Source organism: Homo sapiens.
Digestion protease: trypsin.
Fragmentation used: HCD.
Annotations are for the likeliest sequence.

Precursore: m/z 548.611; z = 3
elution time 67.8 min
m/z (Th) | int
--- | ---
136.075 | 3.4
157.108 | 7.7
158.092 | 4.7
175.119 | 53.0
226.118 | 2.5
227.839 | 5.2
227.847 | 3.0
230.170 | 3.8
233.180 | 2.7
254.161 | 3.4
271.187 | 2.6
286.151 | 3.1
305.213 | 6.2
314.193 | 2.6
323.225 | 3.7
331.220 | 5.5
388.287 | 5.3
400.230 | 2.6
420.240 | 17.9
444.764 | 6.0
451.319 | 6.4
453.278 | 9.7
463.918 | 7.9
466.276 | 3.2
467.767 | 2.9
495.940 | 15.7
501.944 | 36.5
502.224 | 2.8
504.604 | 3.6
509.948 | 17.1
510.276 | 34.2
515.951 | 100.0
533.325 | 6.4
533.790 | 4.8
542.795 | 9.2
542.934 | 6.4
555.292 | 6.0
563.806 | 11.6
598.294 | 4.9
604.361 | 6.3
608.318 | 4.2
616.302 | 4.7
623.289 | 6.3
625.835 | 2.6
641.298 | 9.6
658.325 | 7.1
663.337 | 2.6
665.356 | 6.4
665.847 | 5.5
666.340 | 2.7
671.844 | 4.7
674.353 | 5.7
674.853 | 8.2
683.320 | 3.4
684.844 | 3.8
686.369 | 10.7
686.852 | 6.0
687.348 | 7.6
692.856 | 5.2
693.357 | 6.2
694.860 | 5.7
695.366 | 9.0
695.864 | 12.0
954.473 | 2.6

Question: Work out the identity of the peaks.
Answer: 157.108 = y1-H2O, 158.092 = y1-NH3, 175.119 = y1, 286.151 = y4-H2O^2, 305.213 = cleaved tag, 314.193 = y2-NH3, 331.220 = y2, 420.240 = b1, 444.764 = b5^2, 515.951 = parent-H3PO4^3, 533.325 = b2, 542.934 = parent-NH3^3, 563.806 = y9-H3PO4^2, 604.361 = b3, 608.318 = b8-H3PO4^2, 658.325 = y5-H3PO4, 686.369 = b9-H3PO4^2

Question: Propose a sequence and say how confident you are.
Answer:
1. (+304.21)-DLAQRS(+79.97)EERR	near certain

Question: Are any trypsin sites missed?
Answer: 2 missed: after R5 and R9.